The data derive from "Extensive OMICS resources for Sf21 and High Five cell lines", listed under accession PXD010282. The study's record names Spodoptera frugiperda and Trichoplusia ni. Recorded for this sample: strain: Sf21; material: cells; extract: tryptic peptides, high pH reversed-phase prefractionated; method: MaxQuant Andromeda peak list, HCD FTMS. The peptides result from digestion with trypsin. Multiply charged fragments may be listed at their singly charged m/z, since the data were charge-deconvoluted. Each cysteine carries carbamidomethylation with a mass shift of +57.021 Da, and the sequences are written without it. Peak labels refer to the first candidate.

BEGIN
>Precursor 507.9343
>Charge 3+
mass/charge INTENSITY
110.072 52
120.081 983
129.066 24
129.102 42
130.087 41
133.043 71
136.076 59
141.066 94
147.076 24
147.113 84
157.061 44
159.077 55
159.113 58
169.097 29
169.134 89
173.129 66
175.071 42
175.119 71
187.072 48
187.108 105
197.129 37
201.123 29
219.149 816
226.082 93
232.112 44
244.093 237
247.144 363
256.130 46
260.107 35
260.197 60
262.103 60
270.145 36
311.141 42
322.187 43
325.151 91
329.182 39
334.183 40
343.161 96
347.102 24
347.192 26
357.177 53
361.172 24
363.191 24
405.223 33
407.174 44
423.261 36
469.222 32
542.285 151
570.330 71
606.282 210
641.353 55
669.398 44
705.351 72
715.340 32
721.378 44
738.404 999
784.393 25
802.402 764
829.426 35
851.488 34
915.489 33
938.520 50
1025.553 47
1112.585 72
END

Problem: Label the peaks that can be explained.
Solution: 110.072 -> imm. H | 120.081 -> imm. F | 147.076 -> int(SS-28) | 157.061 -> int(SS-18) | 159.113 -> int(VS-28) | 169.097 -> int(VS-18) | 169.134 -> int(PV-28) | 173.129 -> int(SI-28) | 175.071 -> int(SS) | 175.119 -> y1 | 187.108 -> int(VS) | 197.129 -> int(PV) | 201.123 -> int(SI) | 219.149 -> a2 | 244.093 -> int(SSS-18) | 247.144 -> b2 | 262.103 -> int(SSS) | 322.187 -> y2 | 361.172 -> int(VSSS) | 405.223 -> y3-64 | 469.222 -> y3 | 542.285 -> y4-64 | 606.282 -> y4 | 641.353 -> y5-64 | 705.351 -> y5 | 738.404 -> y6-64 | 802.402 -> y6 | 851.488 -> y7-64 | 915.489 -> y7 | 938.520 -> y8-64 | 1025.553 -> y9-64 | 1112.585 -> y10-64

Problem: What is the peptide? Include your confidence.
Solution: VFVSSSIPVHM(ox)FR (confident)

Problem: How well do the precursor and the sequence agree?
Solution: Compared with the calculated m/z (507.9343), the error amounts to +0.1 ppm.

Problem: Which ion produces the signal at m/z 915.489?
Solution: What appears at m/z 915.489 is y7, namely the last 7 residues (IPVHMFR), charge 1+.